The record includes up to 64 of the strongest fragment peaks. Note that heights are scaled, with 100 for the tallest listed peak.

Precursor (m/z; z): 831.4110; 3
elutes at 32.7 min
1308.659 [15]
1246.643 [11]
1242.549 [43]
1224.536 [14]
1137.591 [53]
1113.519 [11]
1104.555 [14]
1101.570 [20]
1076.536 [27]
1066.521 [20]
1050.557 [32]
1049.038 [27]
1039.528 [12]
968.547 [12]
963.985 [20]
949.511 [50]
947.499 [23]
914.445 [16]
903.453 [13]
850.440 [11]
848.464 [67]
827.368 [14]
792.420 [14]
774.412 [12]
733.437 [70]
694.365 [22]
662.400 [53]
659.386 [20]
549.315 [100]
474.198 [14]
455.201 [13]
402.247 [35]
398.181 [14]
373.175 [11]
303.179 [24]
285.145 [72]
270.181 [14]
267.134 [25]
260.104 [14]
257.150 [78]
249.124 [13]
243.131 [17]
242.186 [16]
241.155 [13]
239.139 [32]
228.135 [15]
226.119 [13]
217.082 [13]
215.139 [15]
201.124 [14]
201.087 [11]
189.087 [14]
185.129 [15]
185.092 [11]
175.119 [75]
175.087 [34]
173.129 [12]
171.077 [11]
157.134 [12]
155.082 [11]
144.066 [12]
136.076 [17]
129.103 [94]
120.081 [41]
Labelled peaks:
mz,ion
175.119,y1
303.179,y2
402.247,y3
549.315,y4
662.400,y5
733.437,y6
848.464,y7
949.511,y8
1050.557,y9
1137.591,y10
285.145,b2
1242.549,b10
267.134,b2-18
455.201,b4-18
1224.536,b10-18
144.066,a1
257.150,a2
155.082,int GP
157.134,int AI-28
171.077,int ST-18
173.129,int IS-28
185.129,int AI
189.087,int ST
201.124,int IS
217.082,int TD
228.135,int VQ
373.175,int KDE
398.181,int PWN
120.081,immonium F
Match: (ac)-ELMGPWNKDEISTTDAIFVQR (uncertain, 40%) / something unlisted (uncertain, 60%)
Measured neutral mass: 2491.211 Da

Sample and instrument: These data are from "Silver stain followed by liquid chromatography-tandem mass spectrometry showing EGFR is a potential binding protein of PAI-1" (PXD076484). The biological source of the sample is Homo sapiens. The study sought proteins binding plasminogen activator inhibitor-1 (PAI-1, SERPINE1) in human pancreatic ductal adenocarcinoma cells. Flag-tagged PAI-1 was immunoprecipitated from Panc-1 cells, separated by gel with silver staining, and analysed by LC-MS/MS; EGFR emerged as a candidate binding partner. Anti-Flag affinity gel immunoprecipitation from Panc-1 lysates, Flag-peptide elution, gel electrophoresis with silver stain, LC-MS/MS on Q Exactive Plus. The sample: strain: Panc-1; material: pancreatic ductal adenocarcinoma cells; treatment: pull-down with bait Flag-PAI-1; extract: anti-Flag immunoprecipitate. enzyme=trypsin. Acquired on Q Exactive Plus with HCD.